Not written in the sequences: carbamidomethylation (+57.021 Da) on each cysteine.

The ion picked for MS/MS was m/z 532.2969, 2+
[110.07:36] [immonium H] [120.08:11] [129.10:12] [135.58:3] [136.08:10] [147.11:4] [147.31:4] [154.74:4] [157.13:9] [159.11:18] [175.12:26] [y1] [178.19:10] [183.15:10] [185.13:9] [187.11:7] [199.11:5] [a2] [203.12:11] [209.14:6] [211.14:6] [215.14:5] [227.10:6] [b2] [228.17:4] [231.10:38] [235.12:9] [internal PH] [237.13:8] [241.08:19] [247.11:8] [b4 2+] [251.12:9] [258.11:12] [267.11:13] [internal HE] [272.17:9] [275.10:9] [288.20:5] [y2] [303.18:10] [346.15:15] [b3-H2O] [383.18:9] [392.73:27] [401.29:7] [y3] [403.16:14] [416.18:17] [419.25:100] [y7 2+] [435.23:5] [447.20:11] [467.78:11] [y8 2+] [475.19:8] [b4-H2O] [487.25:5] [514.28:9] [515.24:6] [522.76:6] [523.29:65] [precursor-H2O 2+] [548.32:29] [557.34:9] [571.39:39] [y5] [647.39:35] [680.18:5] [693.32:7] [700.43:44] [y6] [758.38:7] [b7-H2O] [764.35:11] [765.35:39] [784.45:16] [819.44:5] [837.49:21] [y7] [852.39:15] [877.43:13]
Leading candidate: EPHEGLLLR, 0.99
Formula: C47H78N14O14
Calculated mass: 1062.5822 Da
Backbone bonds with an ion: 7 of 8
Protein's organism: Homo sapiens
Neutral mass: 1062.579 Da
Cleavage: one end was not made by the enzyme
Order taken from the database: G5-L6

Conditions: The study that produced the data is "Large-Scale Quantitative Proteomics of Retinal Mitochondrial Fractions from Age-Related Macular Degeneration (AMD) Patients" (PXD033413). The sample was sourced from Homo sapiens. The sample: material: retinal pigment epithelium, organelle-enriched fraction; clinical group: no AMD (Minnesota Grading System stage 1). For digestion, trypsin was used. Tandem mass spectra were obtained on Orbitrap Fusion Lumos.